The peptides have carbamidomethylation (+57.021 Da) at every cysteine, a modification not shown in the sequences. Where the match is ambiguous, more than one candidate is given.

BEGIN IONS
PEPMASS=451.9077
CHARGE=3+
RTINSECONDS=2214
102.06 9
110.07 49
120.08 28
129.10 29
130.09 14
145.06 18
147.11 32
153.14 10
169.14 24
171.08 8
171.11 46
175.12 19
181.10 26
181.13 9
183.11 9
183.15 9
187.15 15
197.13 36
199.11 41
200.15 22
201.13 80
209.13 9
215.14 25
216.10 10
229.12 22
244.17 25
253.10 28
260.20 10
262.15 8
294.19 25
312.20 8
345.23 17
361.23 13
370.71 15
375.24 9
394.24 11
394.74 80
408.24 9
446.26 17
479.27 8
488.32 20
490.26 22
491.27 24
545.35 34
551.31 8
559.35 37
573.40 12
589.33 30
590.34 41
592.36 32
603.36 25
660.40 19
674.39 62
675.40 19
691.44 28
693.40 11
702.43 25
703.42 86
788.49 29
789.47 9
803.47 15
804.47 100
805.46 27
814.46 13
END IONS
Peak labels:
| m/z | ion |
|---|---|
| 110.07 | immonium H |
| 120.08 | immonium F |
| 253.10 | b2 |
| 603.36 | y5 |
| 488.32 | y4 |
| 175.12 | y1 |
| 370.71 | y6^2 |
| 375.24 | y3 |
| 551.31 | y9^2 |
Ranked matches:
#1 DHTIFHDISLR, 45%

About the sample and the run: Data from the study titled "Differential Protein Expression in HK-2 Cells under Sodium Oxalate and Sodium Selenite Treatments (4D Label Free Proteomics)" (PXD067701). Sample: Homo sapiens. Conditions of this sample: strain: HK-2; material: cells; treatment: sodium oxalate. The peptides come from proteins digested with trypsin. How were the spectra acquired? On Q Exactive, using HCD.